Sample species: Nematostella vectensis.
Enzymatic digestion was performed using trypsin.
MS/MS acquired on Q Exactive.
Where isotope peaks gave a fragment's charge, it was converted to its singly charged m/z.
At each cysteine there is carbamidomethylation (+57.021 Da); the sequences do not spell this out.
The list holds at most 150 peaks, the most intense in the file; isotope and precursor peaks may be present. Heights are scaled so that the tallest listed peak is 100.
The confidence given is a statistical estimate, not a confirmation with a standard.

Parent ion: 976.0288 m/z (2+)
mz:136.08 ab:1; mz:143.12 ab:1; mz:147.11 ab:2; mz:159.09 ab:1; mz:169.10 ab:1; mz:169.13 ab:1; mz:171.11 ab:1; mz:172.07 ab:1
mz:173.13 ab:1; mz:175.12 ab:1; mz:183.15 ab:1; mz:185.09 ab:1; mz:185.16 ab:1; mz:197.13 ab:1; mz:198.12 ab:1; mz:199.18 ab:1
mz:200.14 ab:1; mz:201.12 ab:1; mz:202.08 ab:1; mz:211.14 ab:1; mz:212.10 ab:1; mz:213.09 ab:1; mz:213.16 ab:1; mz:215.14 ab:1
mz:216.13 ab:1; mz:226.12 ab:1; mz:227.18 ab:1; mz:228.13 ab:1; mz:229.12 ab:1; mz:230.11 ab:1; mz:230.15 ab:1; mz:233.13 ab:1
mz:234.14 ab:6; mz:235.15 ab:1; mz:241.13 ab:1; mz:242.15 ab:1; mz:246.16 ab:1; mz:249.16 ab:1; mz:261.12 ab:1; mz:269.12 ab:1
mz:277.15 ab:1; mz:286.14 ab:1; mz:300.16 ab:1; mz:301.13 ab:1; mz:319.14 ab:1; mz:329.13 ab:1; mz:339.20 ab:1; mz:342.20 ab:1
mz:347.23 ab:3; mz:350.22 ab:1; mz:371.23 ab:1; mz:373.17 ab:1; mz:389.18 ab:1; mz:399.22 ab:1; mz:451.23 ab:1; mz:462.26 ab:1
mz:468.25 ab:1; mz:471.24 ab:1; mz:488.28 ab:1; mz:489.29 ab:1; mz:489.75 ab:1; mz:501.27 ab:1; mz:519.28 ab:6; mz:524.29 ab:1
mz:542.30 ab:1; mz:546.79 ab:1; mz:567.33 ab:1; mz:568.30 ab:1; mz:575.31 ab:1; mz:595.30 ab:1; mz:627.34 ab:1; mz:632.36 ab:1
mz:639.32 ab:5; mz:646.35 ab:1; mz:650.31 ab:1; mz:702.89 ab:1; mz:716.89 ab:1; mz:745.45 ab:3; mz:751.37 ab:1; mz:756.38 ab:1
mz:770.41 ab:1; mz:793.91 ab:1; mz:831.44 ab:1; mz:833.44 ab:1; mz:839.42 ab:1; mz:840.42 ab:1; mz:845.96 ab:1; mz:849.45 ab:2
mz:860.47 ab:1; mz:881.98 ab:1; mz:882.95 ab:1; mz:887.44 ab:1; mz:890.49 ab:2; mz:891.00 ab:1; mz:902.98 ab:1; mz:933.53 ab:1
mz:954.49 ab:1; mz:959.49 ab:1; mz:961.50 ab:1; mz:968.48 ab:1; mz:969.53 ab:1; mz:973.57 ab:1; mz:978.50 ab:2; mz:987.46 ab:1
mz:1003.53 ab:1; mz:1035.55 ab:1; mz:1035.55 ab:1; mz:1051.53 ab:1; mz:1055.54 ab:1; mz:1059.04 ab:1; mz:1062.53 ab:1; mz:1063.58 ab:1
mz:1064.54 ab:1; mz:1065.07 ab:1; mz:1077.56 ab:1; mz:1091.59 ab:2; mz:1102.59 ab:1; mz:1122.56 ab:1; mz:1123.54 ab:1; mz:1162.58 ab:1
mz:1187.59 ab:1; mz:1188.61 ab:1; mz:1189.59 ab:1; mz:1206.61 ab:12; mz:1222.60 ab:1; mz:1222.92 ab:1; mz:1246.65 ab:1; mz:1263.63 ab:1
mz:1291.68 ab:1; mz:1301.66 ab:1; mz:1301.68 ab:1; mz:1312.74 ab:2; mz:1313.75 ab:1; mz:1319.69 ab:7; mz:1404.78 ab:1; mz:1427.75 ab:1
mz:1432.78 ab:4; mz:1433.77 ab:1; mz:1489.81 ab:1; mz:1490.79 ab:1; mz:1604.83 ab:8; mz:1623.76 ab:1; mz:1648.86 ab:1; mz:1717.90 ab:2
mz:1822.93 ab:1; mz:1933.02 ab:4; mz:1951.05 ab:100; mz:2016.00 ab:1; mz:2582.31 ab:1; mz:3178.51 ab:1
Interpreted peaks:
* 147.11 = y1 +K
* 234.14 = y2 +S
* 347.23 = y3 +I
* 462.26 = y4 +D
* 519.28 = y5 +G
* 632.36 = y6 +I
* 745.45 = y7 +L
* 860.47 = y8 +D
* 1102.59 = y10 +EL
* 1312.74 = y12 +PI
* 1427.75 = y13 +D
* 890.49 = y16²⁺ +PVR
* 172.07 = b2 +GN
* 269.12 = b3 +P
* 524.29 = b5 +VR
* 639.32 = b6 +D
* 849.45 = b8 +PI
* 978.50 = b9 +E
* 489.75 = b9²⁺
* 1091.59 = b10 +L
* 1206.61 = b11 +D
* 1319.69 = b12 +L
* 1432.78 = b13 +I
* 716.89 = b13²⁺
* 1489.81 = b14 +G
* 1604.83 = b15 +D
* 1717.90 = b16 +I
* 902.98 = b17²⁺ +S
* 216.13 = y2-H2O
* 501.27 = y5-H2O
* 881.98 = y16-NH3²⁺
* 831.44 = b8-H2O
* 1189.59 = b11-NH3
* 595.30 = b11-NH3²⁺
* 1301.68 = b12-H2O
* 793.91 = b15-H2O²⁺
* 241.13 = a3
* 1404.78 = a13
* 1951.05 = p
* 286.14 = int(IGD)
* 342.20 = int(LDL)
* 373.17 = int(GDIS)
* 399.22 = int(DLIG)
* 568.30 = int(PIELD)
* 235.15 = y2 iso1
* 1433.77 = b13 iso1
Top hit: GNPVRDPIELDLIGDISK (prob. 0.99)
Theoretical neutral mass: 1950.0422 Da | Precursor mass error: +0.4 ppm | Share of listed intensity explained: 82% | Bonds covered: 14 of 17 | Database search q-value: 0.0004 | Protein: Rho GDP-dissociation inhibitor 3 (NEMVEDRAFT_v1g170702, A7SHH6) | Protein positions: 79-96 | Taxon: Nematostella vectensis